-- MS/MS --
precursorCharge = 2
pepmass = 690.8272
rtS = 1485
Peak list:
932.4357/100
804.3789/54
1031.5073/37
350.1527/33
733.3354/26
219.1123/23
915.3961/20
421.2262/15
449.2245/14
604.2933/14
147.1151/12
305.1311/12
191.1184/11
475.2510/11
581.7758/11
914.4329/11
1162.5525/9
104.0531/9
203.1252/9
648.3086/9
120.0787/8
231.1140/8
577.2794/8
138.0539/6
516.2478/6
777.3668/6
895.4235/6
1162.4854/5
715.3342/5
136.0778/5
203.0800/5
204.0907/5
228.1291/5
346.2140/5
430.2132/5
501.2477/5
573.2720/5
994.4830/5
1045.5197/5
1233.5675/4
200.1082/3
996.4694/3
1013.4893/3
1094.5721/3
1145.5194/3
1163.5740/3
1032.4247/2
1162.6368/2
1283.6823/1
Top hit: FAMVQAEEEQAK
P(correct): 0.99
Other contenders: none found
Molecular formula: C59H93N15O21S
Theoretical neutral mass: 1379.6391 Da
Intensity explained: 83%
Source protein: WEB family protein (CEY00_Acc20508, A0A2R6Q9S4)
Protein positions: 256-267
Protein's organism: Actinidia chinensis
Measured neutral mass: 1379.640 Da
Residues the ladder does not order: Q10-A11
Peak identities:
- 147.12: y_1
- 346.21: y_3
- 475.25: y_4
- 604.29: y_5
- 733.34: y_6
- 804.38: y_7
- 932.44: y_8
- 1031.51: y_9
- 516.25: y_9++
- 1162.55: y_10
- 581.78: y_10++
- 1233.57: y_11
- 219.11: b_2
- 350.15: b_3
- 449.22: b_4
- 577.28: b_5
- 648.31: b_6
- 777.37: b_7
- 715.33: y_6-H2O
- 914.43: y_8-H2O
- 915.40: y_8-NH3
- 1013.49: y_9-H2O
- 1145.52: y_10-NH3
- 573.27: y_10-NH3++
- 191.12: a_2
- 421.23: a_4
- 430.21: int AMVQ
- 104.05: M immonium
- 120.08: F immonium

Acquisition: Derived from Actinidia chinensis. The sample: material: extracellular vesicles from pollen; treatment: germinated pollen; medium: germination medium (10% sucrose, boric acid, calcium nitrate). Proteins were subjected to digestion with trypsin. Note that the instrument was TripleTOF 6600.